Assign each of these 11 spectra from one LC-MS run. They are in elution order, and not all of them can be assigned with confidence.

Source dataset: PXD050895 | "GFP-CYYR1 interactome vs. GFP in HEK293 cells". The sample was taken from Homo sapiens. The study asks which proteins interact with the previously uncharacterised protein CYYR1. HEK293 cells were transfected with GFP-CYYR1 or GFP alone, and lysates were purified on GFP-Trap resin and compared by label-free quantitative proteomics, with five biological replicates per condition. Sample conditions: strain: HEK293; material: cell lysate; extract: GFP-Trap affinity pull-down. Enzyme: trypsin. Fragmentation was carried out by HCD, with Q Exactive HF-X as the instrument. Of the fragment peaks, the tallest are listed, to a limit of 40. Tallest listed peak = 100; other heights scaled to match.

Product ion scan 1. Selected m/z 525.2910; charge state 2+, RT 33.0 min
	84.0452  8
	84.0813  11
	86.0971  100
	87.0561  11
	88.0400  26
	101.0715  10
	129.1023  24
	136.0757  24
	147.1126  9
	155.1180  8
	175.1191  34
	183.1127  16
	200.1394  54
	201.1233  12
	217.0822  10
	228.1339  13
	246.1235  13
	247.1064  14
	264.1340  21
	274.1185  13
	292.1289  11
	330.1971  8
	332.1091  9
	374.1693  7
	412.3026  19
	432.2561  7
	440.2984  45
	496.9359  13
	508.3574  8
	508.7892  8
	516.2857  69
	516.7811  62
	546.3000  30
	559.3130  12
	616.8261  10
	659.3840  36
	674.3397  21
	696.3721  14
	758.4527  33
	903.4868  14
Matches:
  QYVINKER (99%)
Theoretical neutral mass: 1048.5665 Da | Explained intensity: 65% | Measured neutral mass: 1048.567 Da | Specificity: one end was not made by the enzyme
Assigned peaks:
mz,ion
86.0971,immonium L/I
516.2857,p-H2O 2+
516.7811,p-NH3 2+
200.1394,int(IN-CO)
659.3840,y5
175.1191,y1
758.4527,y6
546.3000,y4
136.0757,immonium Y
264.1340,a2
274.1185,b2-H2O
228.1339,int(IN)
87.0561,immonium N
84.0813,immonium K-NH3
292.1289,b2
101.0715,a1
84.0452,immonium E-H2O
330.1971,y5 2+
374.1693,b3-NH3
432.2561,y3

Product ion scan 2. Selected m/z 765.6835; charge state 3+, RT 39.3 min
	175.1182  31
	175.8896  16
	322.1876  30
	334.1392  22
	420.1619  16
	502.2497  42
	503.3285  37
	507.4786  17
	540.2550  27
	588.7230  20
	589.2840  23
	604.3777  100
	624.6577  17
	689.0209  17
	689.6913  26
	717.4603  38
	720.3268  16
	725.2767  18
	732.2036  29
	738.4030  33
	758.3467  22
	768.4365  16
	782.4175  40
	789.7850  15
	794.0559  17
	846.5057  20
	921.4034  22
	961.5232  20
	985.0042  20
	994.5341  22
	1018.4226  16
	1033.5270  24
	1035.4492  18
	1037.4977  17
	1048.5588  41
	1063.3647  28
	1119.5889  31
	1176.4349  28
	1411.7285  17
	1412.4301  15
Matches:
  C(+119.00)NEEHPAYLASDEITTVRK (85%)
Theoretical neutral mass: 2294.0307 Da | Explained intensity: 45% | Measured neutral mass: 2294.029 Da
Assigned peaks:
mz,ion
604.3777,y5
1048.5588,y9
782.4175,y14 2+
717.4603,y6
503.3285,y4
1119.5889,y10
732.2036,b5
1063.3647,b8
1176.4349,b9
588.7230,b9 2+
961.5232,y8
846.5057,y7
725.2767,b12 2+
789.7850,b13 2+

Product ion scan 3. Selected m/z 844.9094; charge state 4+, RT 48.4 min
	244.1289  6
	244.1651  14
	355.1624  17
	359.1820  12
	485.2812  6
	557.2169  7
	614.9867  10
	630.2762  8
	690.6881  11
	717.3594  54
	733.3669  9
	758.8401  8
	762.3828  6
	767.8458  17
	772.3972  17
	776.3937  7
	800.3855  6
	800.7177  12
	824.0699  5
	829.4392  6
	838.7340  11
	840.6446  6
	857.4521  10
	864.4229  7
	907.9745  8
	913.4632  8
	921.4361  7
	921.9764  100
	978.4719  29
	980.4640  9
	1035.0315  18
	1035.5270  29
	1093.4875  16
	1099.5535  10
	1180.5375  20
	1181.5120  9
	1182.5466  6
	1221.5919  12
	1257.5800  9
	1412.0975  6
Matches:
  REYKPKPREPFDLGEPEQSN(+0.98)GGFPCTTAPK (85%)
Theoretical neutral mass: 3375.6194 Da | Explained intensity: 75% | Measured neutral mass: 3375.608 Da
Assigned peaks:
mz,ion
921.9764,b15 2+
717.3594,y7
1035.5270,b17 2+ isotope
978.4719,y10
1180.5375,y12
1035.0315,b17 2+
355.1624,int(PEQ)
772.3972,b12 2+
767.8458,y15 2+
1093.4875,y11
244.1651,y2
800.7177,b20 3+ isotope
359.1820,y7 2+
614.9867,b15 3+
857.4521,b14 2+
758.8401,y15-H2O 2+
913.4632,b15-NH3 2+
864.4229,y8
557.2169,int(PEQSN(+0.98))
921.4361,y9
800.3855,b20 3+
840.6446,p-NH3 4+

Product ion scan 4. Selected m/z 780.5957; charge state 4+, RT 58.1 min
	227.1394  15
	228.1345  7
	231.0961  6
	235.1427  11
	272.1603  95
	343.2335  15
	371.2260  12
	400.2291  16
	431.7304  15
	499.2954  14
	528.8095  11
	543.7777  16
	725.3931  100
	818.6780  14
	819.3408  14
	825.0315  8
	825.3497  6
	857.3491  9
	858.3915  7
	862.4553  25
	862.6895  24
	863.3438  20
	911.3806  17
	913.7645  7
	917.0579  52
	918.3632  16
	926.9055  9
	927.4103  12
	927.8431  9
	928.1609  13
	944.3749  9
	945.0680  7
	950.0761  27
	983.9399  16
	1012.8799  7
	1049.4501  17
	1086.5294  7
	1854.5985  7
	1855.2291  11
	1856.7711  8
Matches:
  TGLVYDQNMMNHCNLW(+15.99)D(-18.01)SHHPEVPQR (20%)
  TGLVYDQNMM(+15.99)NHCNLWD(-18.01)SHHPEVPQR (10%)
Measured neutral mass: 3118.354 Da
Assigned peaks, taking the likeliest candidate:
mz,ion
725.3931,y6
272.1603,b3
917.0579,y22 3+
950.0761,y23 3+
862.4553,y7
862.6895,y21 3+
1049.4501,y17 2+
400.2291,y3
983.9399,y16 2+
543.7777,y9 2+
431.7304,y7 2+
343.2335,a4
499.2954,y4
371.2260,b4
927.4103,y15 2+ isotope
926.9055,y15 2+
228.1345,int(NL)
858.3915,y14 2+
1086.5294,y9

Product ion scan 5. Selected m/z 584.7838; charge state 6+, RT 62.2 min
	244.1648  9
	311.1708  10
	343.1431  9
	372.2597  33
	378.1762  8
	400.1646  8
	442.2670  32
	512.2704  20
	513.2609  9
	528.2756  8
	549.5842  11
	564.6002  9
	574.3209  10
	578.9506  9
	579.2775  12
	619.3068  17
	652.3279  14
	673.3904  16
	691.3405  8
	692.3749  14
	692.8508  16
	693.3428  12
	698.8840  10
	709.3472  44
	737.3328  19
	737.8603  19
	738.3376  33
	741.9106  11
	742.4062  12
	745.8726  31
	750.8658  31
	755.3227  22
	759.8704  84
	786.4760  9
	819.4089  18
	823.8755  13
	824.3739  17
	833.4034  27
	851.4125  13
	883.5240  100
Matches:
  LPMQTSNICDTSMSVGTVGGQGIKTQQSFEMVK picked at isotope +1 (30%)
Measured neutral mass: 3502.659 Da (M+1 peak)
Assigned peaks:
mz,ion
819.4089,y15 2+
851.4125,y7-NH3

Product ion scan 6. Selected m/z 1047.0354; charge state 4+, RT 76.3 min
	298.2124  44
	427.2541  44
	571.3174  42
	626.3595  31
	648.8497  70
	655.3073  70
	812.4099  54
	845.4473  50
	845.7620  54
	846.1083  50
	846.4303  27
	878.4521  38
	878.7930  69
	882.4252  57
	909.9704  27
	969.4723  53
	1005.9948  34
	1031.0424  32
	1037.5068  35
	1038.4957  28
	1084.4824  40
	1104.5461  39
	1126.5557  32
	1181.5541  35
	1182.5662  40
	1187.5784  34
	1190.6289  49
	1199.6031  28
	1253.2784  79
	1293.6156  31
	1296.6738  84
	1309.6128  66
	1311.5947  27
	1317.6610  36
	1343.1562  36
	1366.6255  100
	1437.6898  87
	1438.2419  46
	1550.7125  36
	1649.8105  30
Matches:
  LLAEPVPGIKAEPDESNARYFHVVIAGPQDSPFEGGTFK picked at isotope +2 (85%)
Theoretical neutral mass: 4182.1062 Da | Explained intensity: 46% | Measured neutral mass: 4184.112 Da (M+2 peak)
Assigned peaks:
mz,ion
1366.6255,y13
1437.6898,y14
655.3073,y12 2+
878.7930,b24 3+ isotope
1309.6128,y12
882.4252,y8
812.4099,b22 3+
969.4723,y9
845.4473,b23 3+
298.2124,b3
427.2541,b4
1084.4824,y10
878.4521,b24 3+
1187.5784,y33 3+
1649.8105,y16
846.4303,y23 3+

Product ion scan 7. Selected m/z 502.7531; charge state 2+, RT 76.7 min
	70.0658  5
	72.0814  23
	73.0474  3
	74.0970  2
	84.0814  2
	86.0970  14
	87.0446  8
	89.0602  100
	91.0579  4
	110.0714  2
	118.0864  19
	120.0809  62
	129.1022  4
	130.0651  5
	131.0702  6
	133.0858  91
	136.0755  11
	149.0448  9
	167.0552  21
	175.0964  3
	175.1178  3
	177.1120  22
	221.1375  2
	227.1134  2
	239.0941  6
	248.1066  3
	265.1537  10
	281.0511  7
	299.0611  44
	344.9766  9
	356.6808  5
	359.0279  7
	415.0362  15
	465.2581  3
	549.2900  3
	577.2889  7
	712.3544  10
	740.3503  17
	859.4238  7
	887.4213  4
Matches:
  SRFWYFV (35%)
Measured neutral mass: 1003.492 Da
Assigned peaks:
mz,ion
120.0809,immonium F
72.0814,immonium V
118.0864,y1
740.3503,b5
136.0755,immonium Y
712.3544,a5
265.1537,y2
577.2889,b4
859.4238,a6
887.4213,b6
549.2900,a4
227.1134,b2-NH3

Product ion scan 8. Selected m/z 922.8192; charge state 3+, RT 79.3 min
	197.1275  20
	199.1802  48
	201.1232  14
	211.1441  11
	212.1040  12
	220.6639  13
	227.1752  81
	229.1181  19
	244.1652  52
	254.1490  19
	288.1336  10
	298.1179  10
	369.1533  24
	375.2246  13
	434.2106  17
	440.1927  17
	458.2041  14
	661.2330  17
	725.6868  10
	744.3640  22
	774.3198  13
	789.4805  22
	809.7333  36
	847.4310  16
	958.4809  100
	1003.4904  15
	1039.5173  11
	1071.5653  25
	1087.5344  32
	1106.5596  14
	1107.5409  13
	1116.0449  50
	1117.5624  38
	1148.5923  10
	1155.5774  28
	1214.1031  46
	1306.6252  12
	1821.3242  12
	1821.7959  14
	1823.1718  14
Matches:
  LILPVGPAGGNQMLEQYD(-18.01)KLQDGSIK (10%)
  LILPVGPAGGNQMLEQYDKLQDGS(-18.01)IK (10%)
  LILPVGPAGGNQMLEQYDKLQD(-18.01)GSIK (10%)
Measured neutral mass: 2765.436 Da
Assigned peaks, taking the likeliest candidate:
mz,ion
227.1752,b2
1116.0449,y21 2+
199.1802,a2
1214.1031,y23 2+
809.7333,y23 3+
1087.5344,y20 2+
254.1490,int(PVG)
847.4310,y24 3+
1003.4904,y18 2+
1107.5409,y21-NH3 2+
1148.5923,y10

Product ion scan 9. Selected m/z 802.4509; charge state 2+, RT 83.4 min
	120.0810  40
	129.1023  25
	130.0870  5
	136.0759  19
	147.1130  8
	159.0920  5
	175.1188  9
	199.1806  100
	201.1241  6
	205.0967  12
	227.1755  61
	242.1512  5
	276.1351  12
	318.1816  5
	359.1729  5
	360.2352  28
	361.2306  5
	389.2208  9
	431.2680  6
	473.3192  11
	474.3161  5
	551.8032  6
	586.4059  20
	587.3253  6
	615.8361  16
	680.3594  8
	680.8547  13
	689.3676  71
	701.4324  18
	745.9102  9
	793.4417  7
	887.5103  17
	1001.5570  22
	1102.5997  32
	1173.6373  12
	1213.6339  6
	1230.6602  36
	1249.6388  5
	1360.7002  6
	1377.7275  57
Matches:
  LIFGATNWDLIGRK (99%)
Theoretical neutral mass: 1602.8882 Da | Explained intensity: 92% | Measured neutral mass: 1602.887 Da | Specificity: one end was not made by the enzyme
Assigned peaks:
mz,ion
199.1806,a2
689.3676,y12 2+
227.1755,b2
1377.7275,y12
120.0810,immonium F
1230.6602,y11
1102.5997,y9
360.2352,y3
129.1023,y1-H2O
1001.5570,y8
586.4059,y5
701.4324,y6
887.5103,y7
615.8361,y11 2+
680.8547,y12-NH3 2+
1173.6373,y10
205.0967,int(FG)
276.1351,int(FGA)
473.3192,y4
745.9102,y13 2+
389.2208,int(IFGA)
147.1130,y1
680.3594,y12-H2O 2+
793.4417,p-H2O 2+
551.8032,y9 2+
1213.6339,y11-NH3
587.3253,y10 2+
1360.7002,y12-NH3
431.2680,b4
318.1816,int(IFG)
159.0920,immonium W
130.0870,y1-NH3

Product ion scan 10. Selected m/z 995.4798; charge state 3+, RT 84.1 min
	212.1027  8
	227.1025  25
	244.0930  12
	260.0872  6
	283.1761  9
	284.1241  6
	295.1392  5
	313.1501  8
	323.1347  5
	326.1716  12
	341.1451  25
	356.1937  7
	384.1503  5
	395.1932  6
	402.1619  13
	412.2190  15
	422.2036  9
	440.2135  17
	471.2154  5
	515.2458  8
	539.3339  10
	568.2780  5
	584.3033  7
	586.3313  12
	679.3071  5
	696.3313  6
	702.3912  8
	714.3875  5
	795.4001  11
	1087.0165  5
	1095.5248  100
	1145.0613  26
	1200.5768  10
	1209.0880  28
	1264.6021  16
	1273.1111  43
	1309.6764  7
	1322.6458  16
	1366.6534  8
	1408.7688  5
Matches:
  GGPEVQQVPAGERPLWFICSGM(+15.99)GT(-18.01)QWR (15%)
  GGPEVQQVPAGERPLWFICS(-18.01)GM(+15.99)GTQWR (10%)
  GGPEVQQVPAGE(-18.01)RPLWFICSGM(+15.99)GTQWR (10%)
Measured neutral mass: 2983.418 Da
Assigned peaks, taking the likeliest candidate:
mz,ion
1095.5248,y19 2+
1273.1111,y22 2+
1209.0880,y21 2+
1145.0613,y20 2+
227.1025,int(PE)
341.1451,b4
440.2135,b5
1264.6021,y22-NH3 2+
1322.6458,y23 2+
412.2190,a5
326.1716,int(PEV)
795.4001,b8
1200.5768,y21-NH3 2+
422.2036,b5-H2O
313.1501,a4
212.1027,b3
356.1937,int(VQQ)
284.1241,int(GPE)
696.3313,b7
323.1347,b4-H2O
1087.0165,y19-NH3 2+
568.2780,b6
679.3071,b7-NH3

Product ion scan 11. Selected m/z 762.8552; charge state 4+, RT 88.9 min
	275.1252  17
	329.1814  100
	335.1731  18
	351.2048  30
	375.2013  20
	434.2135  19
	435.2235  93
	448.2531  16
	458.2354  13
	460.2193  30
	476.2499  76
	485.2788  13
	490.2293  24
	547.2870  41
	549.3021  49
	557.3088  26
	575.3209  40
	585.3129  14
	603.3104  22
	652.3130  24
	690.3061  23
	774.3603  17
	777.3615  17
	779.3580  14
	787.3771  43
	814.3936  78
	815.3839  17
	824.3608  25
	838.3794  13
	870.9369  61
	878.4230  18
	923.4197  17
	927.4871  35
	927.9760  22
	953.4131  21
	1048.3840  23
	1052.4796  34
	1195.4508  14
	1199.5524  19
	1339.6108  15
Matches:
  QM(+15.99)E(-18.01)VCEVCGAFLIVGDAQSRVDDHLMGK (20%)
  QM(+15.99)EVCE(-18.01)VCGAFLIVGDAQSRVDDHLMGK (20%)
Measured neutral mass: 3047.392 Da
Assigned peaks, taking the likeliest candidate:
mz,ion
814.3936,y15 2+
870.9369,y16 2+
927.4871,y17 2+
1048.3840,b10
335.1731,y3
448.2531,y4
585.3129,y5
1195.4508,b11
458.2354,int(SRVD)